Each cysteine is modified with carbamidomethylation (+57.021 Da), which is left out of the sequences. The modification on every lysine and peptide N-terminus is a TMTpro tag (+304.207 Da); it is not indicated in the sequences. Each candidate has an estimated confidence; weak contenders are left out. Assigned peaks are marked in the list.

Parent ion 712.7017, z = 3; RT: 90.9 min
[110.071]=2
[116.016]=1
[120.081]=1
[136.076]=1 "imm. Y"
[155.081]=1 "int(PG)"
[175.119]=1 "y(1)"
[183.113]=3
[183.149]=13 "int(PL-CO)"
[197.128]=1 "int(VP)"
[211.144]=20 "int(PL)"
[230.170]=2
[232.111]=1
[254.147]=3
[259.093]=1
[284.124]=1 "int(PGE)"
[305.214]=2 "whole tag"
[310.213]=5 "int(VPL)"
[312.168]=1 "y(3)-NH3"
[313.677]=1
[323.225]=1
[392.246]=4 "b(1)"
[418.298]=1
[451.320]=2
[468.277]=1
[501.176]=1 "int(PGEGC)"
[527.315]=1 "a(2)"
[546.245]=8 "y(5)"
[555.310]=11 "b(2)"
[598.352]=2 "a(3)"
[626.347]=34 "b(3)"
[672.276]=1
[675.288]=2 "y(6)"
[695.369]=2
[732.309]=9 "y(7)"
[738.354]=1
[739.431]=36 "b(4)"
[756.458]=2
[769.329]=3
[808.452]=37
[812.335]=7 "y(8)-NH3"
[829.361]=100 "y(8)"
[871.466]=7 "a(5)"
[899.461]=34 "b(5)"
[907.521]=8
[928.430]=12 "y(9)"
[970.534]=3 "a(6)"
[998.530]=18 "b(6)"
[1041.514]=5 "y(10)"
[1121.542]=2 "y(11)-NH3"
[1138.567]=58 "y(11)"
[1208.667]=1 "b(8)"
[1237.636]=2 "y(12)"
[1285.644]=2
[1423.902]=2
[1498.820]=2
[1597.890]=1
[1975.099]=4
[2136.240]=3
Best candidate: SYALCVPLVPGEGCGPR, probability 0.99
PTMs: only the fixed ones; Calculated mass: 2135.0828 Da; Intensity explained: 82%; Bond coverage: 13 of 16; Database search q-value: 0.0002; Protein: UMP-CMP kinase 2, mitochondrial (Cmpk2, D3ZC63); Residues: 72-88

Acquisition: The sample is from Rattus norvegicus. The peptides come from proteins digested with trypsin. Spectra from Q Exactive HF.